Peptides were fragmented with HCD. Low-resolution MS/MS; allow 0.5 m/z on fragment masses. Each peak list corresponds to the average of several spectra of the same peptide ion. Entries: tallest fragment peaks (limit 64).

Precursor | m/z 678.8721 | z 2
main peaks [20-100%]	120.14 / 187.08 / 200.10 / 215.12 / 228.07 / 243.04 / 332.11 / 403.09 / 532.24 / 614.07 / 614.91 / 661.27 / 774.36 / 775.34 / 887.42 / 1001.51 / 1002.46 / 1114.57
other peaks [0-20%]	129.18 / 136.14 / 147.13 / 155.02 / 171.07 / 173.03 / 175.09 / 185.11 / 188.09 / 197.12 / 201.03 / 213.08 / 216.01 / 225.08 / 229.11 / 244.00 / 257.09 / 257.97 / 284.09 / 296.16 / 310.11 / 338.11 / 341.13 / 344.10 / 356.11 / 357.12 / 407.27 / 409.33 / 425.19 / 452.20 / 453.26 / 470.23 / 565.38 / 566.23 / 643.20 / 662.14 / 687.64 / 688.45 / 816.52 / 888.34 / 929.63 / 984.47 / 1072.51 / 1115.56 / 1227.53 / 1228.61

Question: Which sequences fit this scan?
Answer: ELINILEEAGQK - confident

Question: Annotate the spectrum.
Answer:
- a2, 215.12
- y7, 774.36
- b2, 243.04
- y9, 1001.51
- y6, 661.27
- y11^2, 614.07
- y8, 887.42
- y9+i, 1002.46
- y4, 403.09
- y10, 1114.57
- y7+i, 775.34
- y5, 532.24
- y3, 332.11
- b2-H2O, 225.08
- b3-H2O, 338.11
- b4, 470.23
- y11, 1227.53
- b5-H2O, 565.38
- b4-NH3, 453.26
- y1, 147.13
- y10+i, 1115.56
- y2-H2O, 257.09
- y8+i, 888.34
- b3, 356.11
- b4-H2O, 452.20
- y9-NH3, 984.47
- y6+i, 662.14